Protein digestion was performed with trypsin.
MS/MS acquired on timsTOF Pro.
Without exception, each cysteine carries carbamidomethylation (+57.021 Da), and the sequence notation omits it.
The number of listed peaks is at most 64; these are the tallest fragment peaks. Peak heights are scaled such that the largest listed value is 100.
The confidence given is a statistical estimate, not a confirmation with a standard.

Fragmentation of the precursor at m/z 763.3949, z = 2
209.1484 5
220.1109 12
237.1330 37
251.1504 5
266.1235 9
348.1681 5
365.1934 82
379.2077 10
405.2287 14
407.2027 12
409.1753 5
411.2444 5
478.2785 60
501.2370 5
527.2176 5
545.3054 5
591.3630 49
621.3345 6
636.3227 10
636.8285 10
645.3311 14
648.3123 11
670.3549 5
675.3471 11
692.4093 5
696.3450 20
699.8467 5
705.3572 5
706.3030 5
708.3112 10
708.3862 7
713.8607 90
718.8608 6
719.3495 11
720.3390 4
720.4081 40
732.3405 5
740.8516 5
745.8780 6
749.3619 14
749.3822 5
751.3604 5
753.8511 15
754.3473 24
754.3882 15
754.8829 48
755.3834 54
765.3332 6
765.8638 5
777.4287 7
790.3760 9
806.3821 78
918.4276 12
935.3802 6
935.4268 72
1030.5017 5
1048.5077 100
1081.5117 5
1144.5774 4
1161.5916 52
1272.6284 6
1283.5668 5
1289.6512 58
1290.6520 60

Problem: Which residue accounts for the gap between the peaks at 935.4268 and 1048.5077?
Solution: Taking the difference yields 113.0809, in agreement with leucine or isoleucine (L/I), residue mass 113.0841.

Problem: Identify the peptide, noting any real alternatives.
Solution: VHQILEGTNEVMR
How sure: 99%
Runners-up: nothing close

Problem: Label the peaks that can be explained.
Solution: 237.13 = b2+; 266.12 = int. HQ; 348.17 = b3-NH3+; 365.19 = b3+; 379.21 = int. HQI; 405.23 = y3+; 478.28 = b4+; 591.36 = b5+; 636.32 = y11-H2O++; 636.83 = y11-H2O++ 13C; 645.33 = y11++; 648.31 = y5+; 692.41 = a6+; 713.86 = y12++; 720.41 = b6+; 732.34 = y6-NH3+; 749.36 = y6+; 754.39 = p-H2O++; 754.88 = p-NH3++; 755.38 = p-NH3++ 13C; 777.43 = b7+; 806.38 = y7+; 935.43 = y8+; 1030.50 = y9-H2O+; 1048.51 = y9+; 1144.58 = y10-NH3+; 1161.59 = y10+; 1272.63 = y11-NH3+; 1289.65 = y11+; 1290.65 = y11+ 13C